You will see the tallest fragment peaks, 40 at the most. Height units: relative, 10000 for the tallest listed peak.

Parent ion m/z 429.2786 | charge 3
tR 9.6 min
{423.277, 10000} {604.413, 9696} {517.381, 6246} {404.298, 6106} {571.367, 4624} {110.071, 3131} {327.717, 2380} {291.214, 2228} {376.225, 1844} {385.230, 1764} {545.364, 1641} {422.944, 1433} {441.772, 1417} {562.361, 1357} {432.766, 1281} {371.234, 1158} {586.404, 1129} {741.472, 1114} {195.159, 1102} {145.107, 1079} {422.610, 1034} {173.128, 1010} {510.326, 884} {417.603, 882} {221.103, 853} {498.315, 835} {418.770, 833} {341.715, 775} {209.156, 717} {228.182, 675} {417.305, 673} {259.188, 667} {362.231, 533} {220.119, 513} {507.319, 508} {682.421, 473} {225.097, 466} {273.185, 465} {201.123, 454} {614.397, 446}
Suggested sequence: [+144.1021]-K[+144.1021]QHSLLK[+144.1021]
Probability correct: 0.90
Modifications: an iTRAQ 4-plex tag on the N-terminus, an iTRAQ 4-plex tag on K1 and an iTRAQ 4-plex tag on K7; Matched intensity: 74%; Bonds covered: 6 of 6; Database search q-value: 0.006; Source protein: Small ribosomal subunit protein uS19 (RPS15, P62841); Protein's organism: Homo sapiens; Residues whose order the peaks leave open: none
Matched peaks:
ion	m/z
parent-H2O 3+	423.28
y(4)	604.41
y(3)	517.38
y(2)	404.30
Imm-H	110.07
y(1)	291.21
b(4)-H2O 2+	376.23
b(4) 2+	385.23
b(2)	545.36
b(5) 2+	441.77
b(5)-H2O 2+	432.77
y(4)-H2O	586.40
y(5)	741.47
cleaved tag	145.11
int(SL-CO)	173.13
b(6) 2+	498.32
b(3) 2+	341.72
b(1) 2+	209.16
b(1)	417.31
y(5)-H2O 2+	362.23
b(3)	682.42
int(HS)	225.10
b(2) 2+	273.19
int(SL)	201.12

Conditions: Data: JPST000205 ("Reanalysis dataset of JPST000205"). Source species: Homo sapiens. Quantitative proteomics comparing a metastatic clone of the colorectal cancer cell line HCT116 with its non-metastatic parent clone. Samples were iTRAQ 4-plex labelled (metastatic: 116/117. Experimental condition: strain: HCT116; material: cells; health: colorectal cancer; itraq mix: metastatic clone (116, 117) vs non-metastatic parent clone (114, 115). Digestion was done with trypsin. The instrument in this experiment was LTQ Orbitrap Velos.